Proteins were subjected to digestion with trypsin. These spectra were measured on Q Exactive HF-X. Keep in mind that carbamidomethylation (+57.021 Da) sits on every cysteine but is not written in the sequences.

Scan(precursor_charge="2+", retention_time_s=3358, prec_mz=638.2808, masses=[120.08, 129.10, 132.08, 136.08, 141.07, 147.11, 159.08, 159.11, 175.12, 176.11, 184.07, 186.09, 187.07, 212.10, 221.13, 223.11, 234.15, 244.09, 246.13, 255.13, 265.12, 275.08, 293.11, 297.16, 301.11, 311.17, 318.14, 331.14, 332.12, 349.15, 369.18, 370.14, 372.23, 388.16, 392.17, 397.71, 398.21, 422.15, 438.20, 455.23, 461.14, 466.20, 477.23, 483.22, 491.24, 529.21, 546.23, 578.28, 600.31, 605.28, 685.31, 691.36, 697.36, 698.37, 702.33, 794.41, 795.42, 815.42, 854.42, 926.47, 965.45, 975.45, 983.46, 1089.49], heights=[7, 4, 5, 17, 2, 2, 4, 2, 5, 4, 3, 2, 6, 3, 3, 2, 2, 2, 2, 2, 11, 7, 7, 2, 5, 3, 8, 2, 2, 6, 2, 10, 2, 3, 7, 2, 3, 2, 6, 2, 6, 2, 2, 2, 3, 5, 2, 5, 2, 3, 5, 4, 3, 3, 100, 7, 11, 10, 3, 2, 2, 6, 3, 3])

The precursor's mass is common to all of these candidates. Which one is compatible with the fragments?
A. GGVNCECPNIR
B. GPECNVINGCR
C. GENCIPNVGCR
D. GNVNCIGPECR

Best fit: C
Matched b and y ions by option: 1 for A, 2 for B, 11 for C and 1 for D.

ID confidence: secure, 99%
Marked peaks: 159.08 a(2)+, 175.12 y(1)+, 187.07 b(2)+, 212.10 int. PN, 244.09 int. EN, 275.08 int. NC, 301.11 b(3)+, 311.17 int. PNV, 388.16 int. NCI, 392.17 y(3)+, 461.14 b(4)+, 491.24 y(4)+, 605.28 y(5)+, 685.31 y(6)-NH3+, 702.33 y(6)+, 815.42 y(7)+, 975.45 y(8)+, 1089.49 y(9)+